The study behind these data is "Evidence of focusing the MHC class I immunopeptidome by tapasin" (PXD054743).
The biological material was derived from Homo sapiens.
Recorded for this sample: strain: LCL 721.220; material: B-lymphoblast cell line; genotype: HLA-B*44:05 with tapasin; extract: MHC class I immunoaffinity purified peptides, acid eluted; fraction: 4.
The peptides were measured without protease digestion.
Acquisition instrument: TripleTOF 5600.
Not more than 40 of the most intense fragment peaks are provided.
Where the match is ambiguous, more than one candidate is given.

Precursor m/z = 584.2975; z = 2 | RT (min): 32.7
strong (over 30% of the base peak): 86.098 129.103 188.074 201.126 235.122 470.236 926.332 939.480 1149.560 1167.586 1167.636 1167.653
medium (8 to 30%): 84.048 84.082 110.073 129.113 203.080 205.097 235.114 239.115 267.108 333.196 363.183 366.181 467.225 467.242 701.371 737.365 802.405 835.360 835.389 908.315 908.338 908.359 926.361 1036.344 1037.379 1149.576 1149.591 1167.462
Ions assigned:
ion	m/z
y1 +W	205.097
y2 +K	333.196
y6	701.371
y7 +T	802.405
y8 +H	939.480
y8^2+	470.236
b3 +VEH	366.181
b4 +T	467.225
b8	835.389
a2	201.126
parent	1167.586
imm. K-NH3	84.082
imm. H	110.073
Rank 1: VEHTPDGVKW
Posterior probability: 0.99
Runners-up: none in contention
Mods: none; Formula: C53H78N14O16; Monoisotopic mass: 1166.5720 Da; Precursor error: +7.2 ppm; Intensity explained: 37%; Bonds covered: 5 of 9; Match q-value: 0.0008; From protein: Glycogen phosphorylase, brain form (PYGB, P11216); Measured neutral mass: 1166.580 Da; Stretches of unproven order: V1-E2, P5-V8